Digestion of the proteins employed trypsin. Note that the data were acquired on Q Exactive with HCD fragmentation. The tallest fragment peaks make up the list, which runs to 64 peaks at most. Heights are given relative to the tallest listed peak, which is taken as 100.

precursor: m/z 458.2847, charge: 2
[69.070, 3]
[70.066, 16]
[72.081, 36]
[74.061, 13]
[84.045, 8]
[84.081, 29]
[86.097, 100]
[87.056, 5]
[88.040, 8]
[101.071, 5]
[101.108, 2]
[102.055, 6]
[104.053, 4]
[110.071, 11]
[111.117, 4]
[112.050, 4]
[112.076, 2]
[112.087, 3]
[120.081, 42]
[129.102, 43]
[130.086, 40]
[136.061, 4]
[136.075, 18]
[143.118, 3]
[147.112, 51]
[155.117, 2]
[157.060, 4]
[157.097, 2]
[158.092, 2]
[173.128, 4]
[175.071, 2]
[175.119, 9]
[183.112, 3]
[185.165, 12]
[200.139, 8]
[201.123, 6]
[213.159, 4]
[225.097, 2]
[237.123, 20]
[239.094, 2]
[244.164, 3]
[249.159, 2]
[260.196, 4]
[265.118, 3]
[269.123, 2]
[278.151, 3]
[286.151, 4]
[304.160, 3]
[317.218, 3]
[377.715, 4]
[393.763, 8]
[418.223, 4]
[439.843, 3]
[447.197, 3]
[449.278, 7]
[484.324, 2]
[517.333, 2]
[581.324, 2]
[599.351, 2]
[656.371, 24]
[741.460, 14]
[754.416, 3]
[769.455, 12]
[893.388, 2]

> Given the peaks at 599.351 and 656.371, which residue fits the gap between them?
The spacing comes out at 57.020. That corresponds to glycine (G), residue mass 57.021.

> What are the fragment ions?
mz,ion
147.11,y1
260.20,y2
317.22,y3
517.33,y5
393.76,y7(2+)
286.15,b2
599.35,b5
656.37,b6
769.46,b7
129.10,y1-18
130.09,y1-17
269.12,b2-17
102.06,a1
741.46,a7
449.28,precursor-18(2+)
84.05,immonium E-18
84.08,immonium K-17
86.10,immonium L/I
101.11,immonium K
112.09,immonium R-17

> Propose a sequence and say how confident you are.
ERISLGIK (prob. 99%)

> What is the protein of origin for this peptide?
30S ribosomal protein S1 (CCNA_03702, A0A0H3CCW5), residues 437 to 444.

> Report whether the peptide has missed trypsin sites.
1 found, after R2.